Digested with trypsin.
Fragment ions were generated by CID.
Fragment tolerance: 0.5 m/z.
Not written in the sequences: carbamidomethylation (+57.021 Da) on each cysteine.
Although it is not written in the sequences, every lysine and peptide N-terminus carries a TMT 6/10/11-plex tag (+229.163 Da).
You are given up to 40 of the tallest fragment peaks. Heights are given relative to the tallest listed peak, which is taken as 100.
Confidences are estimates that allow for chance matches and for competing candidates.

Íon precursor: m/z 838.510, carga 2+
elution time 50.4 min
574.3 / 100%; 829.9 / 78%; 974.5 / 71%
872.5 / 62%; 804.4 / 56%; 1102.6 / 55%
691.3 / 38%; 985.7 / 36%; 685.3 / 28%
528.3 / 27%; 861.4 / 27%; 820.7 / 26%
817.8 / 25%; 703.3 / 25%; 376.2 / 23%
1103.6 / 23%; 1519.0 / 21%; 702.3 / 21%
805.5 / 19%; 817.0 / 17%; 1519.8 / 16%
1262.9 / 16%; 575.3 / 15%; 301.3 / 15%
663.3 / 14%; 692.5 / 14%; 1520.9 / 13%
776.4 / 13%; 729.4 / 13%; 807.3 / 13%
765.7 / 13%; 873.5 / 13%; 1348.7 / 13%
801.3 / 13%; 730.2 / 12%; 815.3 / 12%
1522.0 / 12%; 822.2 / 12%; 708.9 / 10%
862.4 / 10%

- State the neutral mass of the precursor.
  From (m/z − 1.00728) × 2 we get 1675.005 Da.

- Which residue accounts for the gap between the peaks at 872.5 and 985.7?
  Spacing 113.2 -> leucine or isoleucine (L/I), residue mass 113.1.

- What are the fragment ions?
  b1 301.3 | y1 376.2 | b3 528.3 | y3 574.3 | y3 isotope 575.3 | a4 663.3 | y4-NH3 685.3 | b4 691.3 | y4 702.3 | b5 804.4 | b5 isotope 805.5 | parent-H2O++ 829.9 | b6 861.4 | b6 isotope 862.4 | y6 872.5 | y6 isotope 873.5 | b7 974.5 | y7 985.7 | b8 1102.6 | b8 isotope 1103.6

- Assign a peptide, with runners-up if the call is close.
  ALNYLGIQPTK
Match confidence: secure
Also possible: none

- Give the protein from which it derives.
  Syntaxin-binding protein 4 (STXBP4, Q6ZWJ1), residues 223 to 233.

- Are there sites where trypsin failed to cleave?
  No missed cleavages.

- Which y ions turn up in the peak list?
  y1, y3, y4, y6 and y7.

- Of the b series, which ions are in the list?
  b1, b3, b4, b5, b6, b7 and b8.